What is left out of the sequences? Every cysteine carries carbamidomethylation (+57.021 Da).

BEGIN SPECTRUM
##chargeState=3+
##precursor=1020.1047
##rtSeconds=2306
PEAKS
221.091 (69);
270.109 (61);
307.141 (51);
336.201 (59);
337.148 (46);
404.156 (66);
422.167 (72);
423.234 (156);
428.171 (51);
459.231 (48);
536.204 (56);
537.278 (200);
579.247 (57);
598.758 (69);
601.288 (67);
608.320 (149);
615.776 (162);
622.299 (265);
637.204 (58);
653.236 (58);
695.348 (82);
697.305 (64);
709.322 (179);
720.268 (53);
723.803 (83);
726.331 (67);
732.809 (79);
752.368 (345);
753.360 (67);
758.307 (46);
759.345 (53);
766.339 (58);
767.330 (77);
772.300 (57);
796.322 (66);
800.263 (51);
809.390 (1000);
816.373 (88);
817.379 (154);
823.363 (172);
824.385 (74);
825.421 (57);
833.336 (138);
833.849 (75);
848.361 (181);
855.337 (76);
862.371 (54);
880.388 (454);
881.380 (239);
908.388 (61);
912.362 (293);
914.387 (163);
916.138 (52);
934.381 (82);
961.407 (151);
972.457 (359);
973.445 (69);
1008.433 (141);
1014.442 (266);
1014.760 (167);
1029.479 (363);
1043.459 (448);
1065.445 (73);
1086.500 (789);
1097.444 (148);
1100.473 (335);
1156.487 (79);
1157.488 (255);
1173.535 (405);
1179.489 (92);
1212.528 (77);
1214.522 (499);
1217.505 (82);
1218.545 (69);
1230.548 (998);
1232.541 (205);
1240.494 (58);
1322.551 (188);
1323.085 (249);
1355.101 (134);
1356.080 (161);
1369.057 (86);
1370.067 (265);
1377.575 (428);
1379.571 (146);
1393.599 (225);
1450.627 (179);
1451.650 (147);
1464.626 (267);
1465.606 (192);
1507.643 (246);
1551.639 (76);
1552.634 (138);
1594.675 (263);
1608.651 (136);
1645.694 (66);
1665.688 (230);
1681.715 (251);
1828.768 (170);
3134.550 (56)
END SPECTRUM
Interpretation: R(+14.02)GGSSYSGGGYGGGYSSGGYGSGGYGGSANSFR(+14.02) [0.85] / something else [0.15]
Formula: C129H180N40O48 | Monoisotopic mass: 3057.2874 Da | Mass error: +1.6 ppm | Share of listed intensity explained: 70% | Bond coverage: 27 of 32 | Protein: ATP-dependent RNA helicase A (DHX9, Q08211) | Precursor neutral mass: 3057.292 Da | Residues whose order the peaks leave open: R1-S5, F32-R33
Annotation: y8 809.39, y13 1230.55, y11 1086.50, b14 1214.52, b10 880.39, b11 1043.46, b15 1377.58, y12 1173.54, y10 1029.48, y9 972.46, y7 752.37, b12 1100.47, b16 1464.63, precursor-NH3(3+) 1014.44, b6 622.30, y17 1594.68, b13 1157.49, y18 1681.72, y16 1507.64, b19 1665.69, y14 1393.60, y4 537.28, b7 709.32, y15 1450.63, b9 823.36, b20 1828.77, y19-NH3(2+) 914.39, y13(2+) 615.78, y3 423.23, y5 608.32, y22(2+) 1008.43, b17 iso1 1552.63, b19(2+) 833.34, b18 1608.65, b16-H2O(2+) 723.80, b28-NH3(2+) 1217.51, y6 695.35, b21-H2O(2+) 934.38, b16(2+) 732.81, y12-NH3 1156.49, y13-H2O 1212.53, b17-H2O(2+) 767.33, b17 1551.64, int(GY) 221.09, b14-H2O(2+) 598.76, b18-NH3(2+) 796.32, y14(2+) 697.31, y2 336.20, b8 766.34, b13(2+) 579.25, b10-H2O 862.37, b5 459.23

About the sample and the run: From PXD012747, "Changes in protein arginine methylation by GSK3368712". Organism(s): Homo sapiens. Digestion protease: trypsin. Fragment ions were generated by HCD.